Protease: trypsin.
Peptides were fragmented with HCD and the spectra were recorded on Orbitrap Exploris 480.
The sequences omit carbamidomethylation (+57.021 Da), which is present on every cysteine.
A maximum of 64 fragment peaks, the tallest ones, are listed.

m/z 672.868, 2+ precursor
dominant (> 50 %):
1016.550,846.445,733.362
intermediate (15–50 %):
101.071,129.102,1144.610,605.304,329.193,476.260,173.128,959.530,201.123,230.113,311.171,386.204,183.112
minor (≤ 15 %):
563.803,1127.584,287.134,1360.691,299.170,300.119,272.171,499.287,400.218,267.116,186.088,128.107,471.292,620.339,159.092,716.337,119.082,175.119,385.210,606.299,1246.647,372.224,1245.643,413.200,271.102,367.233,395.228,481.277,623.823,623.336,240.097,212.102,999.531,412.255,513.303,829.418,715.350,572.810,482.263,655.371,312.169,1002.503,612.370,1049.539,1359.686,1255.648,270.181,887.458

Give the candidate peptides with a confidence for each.
VTQGLLQEFGPR
Probability: 99%

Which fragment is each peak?
y1 175.119
y2 272.171
y3 329.193
y4 476.260
y5 605.304
y6 733.362
y7 846.445
y8 959.530
y10 1144.610
y10++ 572.810
y11++ 623.336
b2 201.123
b4 386.204
b5 499.287
b6 612.370
y3-NH3 312.169
y6-H2O 715.350
y6-NH3 716.337
y7-NH3 829.418
y10-NH3 1127.584
y10-H2O++ 563.803
b2-H2O 183.112
b3-H2O 311.171
b5-H2O 481.277
b5-NH3 482.263
a2 173.128
a5 471.292
internal QG 186.088
internal TQ-H2O 212.102
internal TQ 230.113
internal TQG 287.134
internal QGL 299.170
internal TQGL 400.218
internal QGLL 412.255
imm. Q 101.071

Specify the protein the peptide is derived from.
Pyruvate dehydrogenase E1 component subunit beta (pdhB, Q1MH33, Rhizobium johnstonii), residues 177 to 188 (not unique: other genes encoding it, 13).

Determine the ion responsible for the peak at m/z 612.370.
The ion b6 accounts for m/z 612.370: the first 6 residues (VTQGLL), charge 1+.

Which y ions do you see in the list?
y1, y2, y3, y4, y5, y6, y7, y8, y10 and y11.

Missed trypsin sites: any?
None.